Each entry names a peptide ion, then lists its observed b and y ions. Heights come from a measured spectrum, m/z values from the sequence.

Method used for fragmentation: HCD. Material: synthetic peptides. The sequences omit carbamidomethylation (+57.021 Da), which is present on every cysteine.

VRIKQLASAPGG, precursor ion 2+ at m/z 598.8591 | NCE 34
230.114 / 100.0% [y(3)]
256.177 / 2.0% [b(2)]
301.151 / 6.0% [y(4)]
405.271 / 2.0% [b(7)^2]
448.787 / 2.0% [b(8)^2]
484.306 / 3.0% [b(9)^2]
497.356 / 1.0% [b(4)]
532.832 / 1.0% [b(10)^2]
625.414 / 2.0% [b(5)]
738.498 / 2.0% [b(6)]
809.536 / 4.0% [b(7)]
896.568 / 4.0% [b(8)]
967.605 / 26.0% [b(9)]

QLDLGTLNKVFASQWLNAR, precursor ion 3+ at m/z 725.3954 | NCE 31
175.119 / 33.8% [y(1)]
242.150 / 29.2% [b(2)]
246.156 / 6.2% [y(2)]
330.185 / 4.6% [y(5)^2]
357.177 / 24.6% [b(3)]
360.199 / 24.6% [y(3)]
470.261 / 4.6% [b(4)]
473.283 / 41.5% [y(4)]
527.282 / 4.6% [b(5)]
596.317 / 4.6% [y(10)^2]
628.330 / 4.6% [b(6)]
659.362 / 66.2% [y(5)]
660.365 / 29.2% [y(11)^2]
717.386 / 10.8% [y(12)^2]
773.928 / 7.7% [y(13)^2]
787.421 / 27.7% [y(6)]
824.452 / 12.3% [y(14)^2]
852.963 / 43.1% [y(15)^2]
855.457 / 6.2% [b(8)]
874.453 / 64.6% [y(7)]
909.505 / 46.1% [y(16)^2]
945.490 / 61.5% [y(8)]
967.018 / 52.3% [y(17)^2]
1023.560 / 7.7% [y(18)^2]
1092.558 / 100.0% [y(9)]
1191.627 / 32.3% [y(10)]
1433.765 / 6.2% [y(12)]

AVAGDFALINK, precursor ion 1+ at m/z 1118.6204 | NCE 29
261.156 / 15.0% [y(2)]
374.240 / 23.0% [y(3)]
414.198 / 11.0% [b(5)]
487.324 / 43.0% [y(4)]
558.361 / 25.0% [y(5)]
561.267 / 25.0% [b(6)]
632.304 / 66.0% [b(7)]
705.429 / 43.0% [y(6)]
745.388 / 100.0% [b(8)]
820.456 / 6.0% [y(7)]
858.472 / 36.0% [b(9)]
877.478 / 11.0% [y(8)]
948.515 / 21.0% [y(9)]

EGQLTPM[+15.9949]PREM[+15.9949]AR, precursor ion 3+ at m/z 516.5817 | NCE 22
315.130 / 6.0% [b(3)]
388.198 / 1.0% [y(6)^2]
428.214 / 2.0% [b(4)]
510.242 / 100.0% [y(8)^2]
529.262 / 3.0% [b(5)]
560.766 / 49.0% [y(9)^2]
617.308 / 36.0% [y(10)^2]
681.337 / 3.0% [y(11)^2]
709.848 / 2.0% [y(12)^2]